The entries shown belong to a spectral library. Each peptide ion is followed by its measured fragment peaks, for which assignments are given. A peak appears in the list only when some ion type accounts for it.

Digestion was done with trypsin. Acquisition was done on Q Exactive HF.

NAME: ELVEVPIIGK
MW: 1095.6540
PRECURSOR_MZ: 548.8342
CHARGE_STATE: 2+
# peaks
	pk 86.097 100 [L/I immonium]
	pk 215.138 37 [a2]
	pk 527.352 34 [y5]
	pk 317.217 25 [y3]
	pk 102.055 23 [a1]
	pk 129.102 22 [y1-H2O]
	pk 243.134 12 [b2]
	pk 84.081 12 [K-NH3 immonium]
	pk 229.118 12 [internal-VE]
	pk 211.143 12 [internal-PI]
	pk 183.149 11 [internal-PI-CO]
	pk 84.045 11 [E-H2O immonium]
	pk 626.420 9 [y6]
	pk 197.129 9 [internal-VP]
	pk 204.134 8 [y2]
	pk 201.122 7 [internal-VE-CO]
	pk 755.461 6 [y7]
$$$$
Conf.: very strong, 99%

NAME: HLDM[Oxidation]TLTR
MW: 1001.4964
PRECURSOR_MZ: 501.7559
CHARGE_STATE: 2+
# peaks
	pk 110.072 100 [H immonium]
	pk 223.155 46 [a2]
	pk 688.363 36 [y6-CH4SO]
	pk 251.150 33 [b2]
	pk 86.097 27 [L/I immonium]
	pk 469.758 24 [p-CH4SO^2+]
	pk 801.442 22 [y7-CH4SO]
	pk 175.119 13 [y1]
	pk 573.335 13 [y5-CH4SO]
	pk 752.358 8 [y6]
	pk 389.247 5 [y3]
	pk 259.138 5 [y2-NH3]
	pk 215.138 5 [internal-TL]
	pk 637.327 5 [y5]
	pk 338.181 3 [a3]
	pk 348.165 3 [b3-H2O]
	pk 865.443 3 [y7]
	pk 74.061 2 [T immonium]
	pk 490.294 2 [y4]
	pk 158.093 2 [y1-NH3]
$$$$
Conf.: very strong, 99%

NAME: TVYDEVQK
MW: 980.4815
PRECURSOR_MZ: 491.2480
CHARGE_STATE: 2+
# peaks
	pk 173.128 100 [a2]
	pk 72.081 20 [V immonium]
	pk 136.076 15 [Y immonium]
	pk 408.140 14 [internal-YDE]
	pk 781.372 14 [y6]
	pk 101.071 13 [Q immonium]
	pk 201.123 13 [b2]
	pk 258.145 10 [y2-NH3]
	pk 129.102 10 [y1-H2O]
	pk 275.171 9 [y2]
	pk 279.097 9 [internal-YD]
	pk 74.061 7 [a1]
	pk 257.161 7 [y2-H2O]
	pk 618.308 6 [y5]
	pk 374.239 5 [y3]
	pk 503.281 5 [y4]
	pk 147.113 5 [y1]
	pk 507.207 5 [internal-VYDE]
	pk 84.081 4 [K-NH3 immonium]
	pk 84.045 4 [E-H2O immonium]
	pk 245.077 4 [internal-DE]
	pk 228.134 3 [internal-VQ]
	pk 344.144 3 [internal-DEV]
	pk 479.215 3 [b4]
	pk 130.086 3 [y1-NH3]
	pk 102.055 2 [E immonium]
	pk 183.113 2 [b2-H2O]
$$$$
Conf.: very strong, 99%

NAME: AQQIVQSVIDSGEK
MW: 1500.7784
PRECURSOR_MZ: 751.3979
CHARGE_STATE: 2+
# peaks
	pk 200.103 100 [b2]
	pk 328.161 98 [b3]
	pk 420.208 64 [y4]
	pk 1061.545 59 [y10]
	pk 834.419 52 [y8]
	pk 183.076 46 [b2-NH3]
	pk 214.155 42 [internal-QI-CO]
	pk 535.235 41 [y5]
	pk 945.450 33 [y9-NH3]
	pk 648.319 33 [y6]
	pk 962.475 27 [y9]
	pk 1174.628 27 [y11]
	pk 242.149 25 [internal-QI]
	pk 311.134 25 [b3-NH3]
	pk 747.388 20 [y7]
	pk 129.102 17 [y1-H2O]
	pk 441.244 17 [b4]
	pk 147.112 16 [y1]
	pk 333.175 15 [y3]
	pk 315.165 13 [y3-H2O]
	pk 341.216 12 [internal-QIV]
	pk 257.123 12 [internal-QQ]
	pk 228.133 10 [internal-VQ]
	pk 130.086 9 [y1-NH3]
	pk 642.844 6 [y12-H2O^2+]
	pk 1302.683 6 [y12]
$$$$
Conf.: very strong, 99%